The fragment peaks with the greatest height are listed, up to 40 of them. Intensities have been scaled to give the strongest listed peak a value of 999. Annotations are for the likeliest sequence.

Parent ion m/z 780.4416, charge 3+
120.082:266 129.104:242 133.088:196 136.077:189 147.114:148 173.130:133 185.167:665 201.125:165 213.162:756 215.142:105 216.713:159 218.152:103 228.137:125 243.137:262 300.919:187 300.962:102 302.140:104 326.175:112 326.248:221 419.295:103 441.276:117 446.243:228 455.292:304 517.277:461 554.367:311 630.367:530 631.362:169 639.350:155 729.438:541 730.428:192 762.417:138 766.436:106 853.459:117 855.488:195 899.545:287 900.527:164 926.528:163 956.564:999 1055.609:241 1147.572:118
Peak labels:
147.114 → y1+ +K
218.152 → y2+ +A
446.243 → y4+ +NN
517.277 → y5+ +A
630.367 → y6+ +L
729.438 → y7+ +V
899.545 → y9+ +GI
956.564 → y10+ +G
213.162 → b2+ +VI
326.248 → b3+ +I
455.292 → b4+ +E
554.367 → b5+ +V
855.488 → b8+ +TEA
926.528 → b9+ +A
129.104 → y1-H2O+
201.125 → y2-NH3+
766.436 → b7-H2O+
185.167 → a2+
215.142 → internal IE-CO
228.137 → internal GGI
243.137 → internal IE
302.140 → internal TEA
Interpretation: VIIEVTEAAEQTVGGIVLANNAK
Estimated confidence: very high, 99%
Modifications: none
Mass error: +12.2 ppm
Intensity explained: 71%
Bond coverage: 14 of 22
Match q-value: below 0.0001
Neutral mass: 2338.303 Da

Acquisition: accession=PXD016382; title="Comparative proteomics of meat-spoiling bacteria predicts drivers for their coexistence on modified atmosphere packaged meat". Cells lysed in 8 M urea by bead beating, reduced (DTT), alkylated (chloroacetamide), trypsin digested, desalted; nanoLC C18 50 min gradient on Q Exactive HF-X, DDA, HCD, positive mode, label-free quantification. Experimental condition: material: bacterial cells; medium: meat simulation medium; time: exponential growth phase. The protease used was trypsin. Recorded with HCD fragmentation (instrument: Q Exactive HF-X).